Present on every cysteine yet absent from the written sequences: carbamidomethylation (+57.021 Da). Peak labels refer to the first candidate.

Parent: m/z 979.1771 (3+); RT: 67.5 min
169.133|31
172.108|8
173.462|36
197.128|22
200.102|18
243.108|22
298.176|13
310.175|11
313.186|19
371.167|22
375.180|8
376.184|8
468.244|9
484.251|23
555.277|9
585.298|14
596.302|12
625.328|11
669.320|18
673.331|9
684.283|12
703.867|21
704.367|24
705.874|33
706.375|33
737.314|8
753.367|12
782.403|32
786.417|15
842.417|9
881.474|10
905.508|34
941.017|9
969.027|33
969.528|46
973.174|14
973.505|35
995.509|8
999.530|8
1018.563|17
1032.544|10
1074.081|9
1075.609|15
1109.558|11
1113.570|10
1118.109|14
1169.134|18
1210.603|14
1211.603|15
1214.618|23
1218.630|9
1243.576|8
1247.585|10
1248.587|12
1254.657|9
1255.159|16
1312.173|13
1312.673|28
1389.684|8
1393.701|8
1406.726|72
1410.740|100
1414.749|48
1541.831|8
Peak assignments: a2 172.11, b2 200.10, b3 313.19, int. PQISE 555.28, y5 596.30, b7-NH3 684.28, y8 905.51, y18(2+) 969.03, y18(2+) 13C 969.53, prec-H2O(3+) 973.17, prec-NH3(3+) 973.51, y19(2+) 1018.56, y20-NH3(2+) 1074.08, y10 1075.61, y21(2+) 1118.11, y24(2+) 1254.66, y24(2+) 13C 1255.16, y25(2+) 1312.17, y25(2+) 13C 1312.67, y14 1541.83
Peptide: QAIDGDTAQVGPQISEHLGIPVISYAQK
Probability correct: 90%
Matched intensity: 30%
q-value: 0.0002
Stretches of unproven order: Q1-A2, G5-T7, A8-Q9, G11-I14, S15-L18, G19-I20, P21-I23, S24-K28

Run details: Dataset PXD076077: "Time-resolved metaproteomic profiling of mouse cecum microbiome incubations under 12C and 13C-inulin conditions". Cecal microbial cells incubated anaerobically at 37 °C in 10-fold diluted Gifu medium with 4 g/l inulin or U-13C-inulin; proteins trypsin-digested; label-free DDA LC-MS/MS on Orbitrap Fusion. enzyme=trypsin. Which instrument and fragmentation? Orbitrap Fusion and HCD.